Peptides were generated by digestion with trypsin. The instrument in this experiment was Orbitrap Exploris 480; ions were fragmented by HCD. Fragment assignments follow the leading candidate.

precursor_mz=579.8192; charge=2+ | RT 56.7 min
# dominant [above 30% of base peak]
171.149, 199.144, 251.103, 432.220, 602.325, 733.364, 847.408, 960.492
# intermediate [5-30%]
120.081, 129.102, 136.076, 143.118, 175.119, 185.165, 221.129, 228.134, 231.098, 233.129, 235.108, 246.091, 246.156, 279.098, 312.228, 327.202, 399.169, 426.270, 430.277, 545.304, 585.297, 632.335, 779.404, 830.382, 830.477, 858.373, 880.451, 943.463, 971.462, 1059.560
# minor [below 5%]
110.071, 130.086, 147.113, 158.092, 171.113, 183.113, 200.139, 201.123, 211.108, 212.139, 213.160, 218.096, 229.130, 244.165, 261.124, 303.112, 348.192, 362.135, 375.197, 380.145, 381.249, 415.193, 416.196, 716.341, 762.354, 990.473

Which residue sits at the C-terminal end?
Arginine, written R.

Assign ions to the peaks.
internal GI-CO at 143.118, y1-NH3 at 158.092, internal GI at 171.113, a2 at 171.149, y1 at 175.119, internal VI-CO at 185.165, b2 at 199.144, internal IN-CO at 200.139, internal VI at 213.160, internal NM-CO at 218.096, internal IN at 228.134, y2-NH3 at 229.130, internal NM at 246.091, y2 at 246.156, internal NMG at 303.112, b3 at 312.228, internal VIN at 327.202, y3 at 375.197, y4-NH3 at 415.193, internal INMG at 416.196, b4 at 426.270, y4 at 432.220, y5 at 545.304, y6-NH3 at 585.297, y6 at 602.325, y7-NH3 at 716.341, y7 at 733.364, y8-NH3 at 830.382, y8 at 847.408, y9-NH3 at 943.463, y9 at 960.492, y10 at 1059.560

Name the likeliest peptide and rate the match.
VVINMGIGEAR (99%)

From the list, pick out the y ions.
y1, y2, y3, y4, y5, y6, y7, y8, y9 and y10.

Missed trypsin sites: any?
None.